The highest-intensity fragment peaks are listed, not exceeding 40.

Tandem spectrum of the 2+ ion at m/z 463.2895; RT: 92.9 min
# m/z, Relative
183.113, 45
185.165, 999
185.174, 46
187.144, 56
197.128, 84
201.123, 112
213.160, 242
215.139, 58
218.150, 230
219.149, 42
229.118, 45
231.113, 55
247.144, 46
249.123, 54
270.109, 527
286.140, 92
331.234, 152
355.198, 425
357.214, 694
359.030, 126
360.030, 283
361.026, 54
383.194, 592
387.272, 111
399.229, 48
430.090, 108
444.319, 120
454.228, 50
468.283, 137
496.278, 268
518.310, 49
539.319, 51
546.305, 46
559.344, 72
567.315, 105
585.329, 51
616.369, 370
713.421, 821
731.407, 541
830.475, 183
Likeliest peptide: IVPGDIIAK
Confidence in the match: 0.99
Modifications: none
Elemental formula: C43H76N10O12
Calculated monoisotopic mass: 924.5644 Da
Explained intensity: 67%
Bonds covered: 6 of 8
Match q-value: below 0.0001
From protein: DNA-directed RNA polymerase subunit beta' (rpoC, Q8KG14)
Residues: 1172-1180
Taxon: Chlorobaculum tepidum
Observed mass: 924.564 Da
Order not shown by the fragments: I1-V2, A8-K9
Ions assigned: 185.17 -> a2, 713.42 -> y7, 357.21 -> y7 2+, 383.19 -> internal-PGDI, 270.11 -> internal-PGD, 616.37 -> y6, 496.28 -> internal-PGDII, 213.16 -> b2, 218.15 -> y2, 331.23 -> y3, 444.32 -> y4, 201.12 -> y2-NH3, 567.32 -> internal-PGDIIA, 286.14 -> internal-GDI, 197.13 -> internal-VP, 559.34 -> y5, 229.12 -> internal-DI

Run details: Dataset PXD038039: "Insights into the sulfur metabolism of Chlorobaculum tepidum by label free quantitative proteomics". The sample analysed here came from Chlorobaculum tepidum TLS. Sample conditions: material: whole cell lysate; time: 20 hours post incubation. The enzyme used for digestion was trypsin. The fragmentation method was HCD.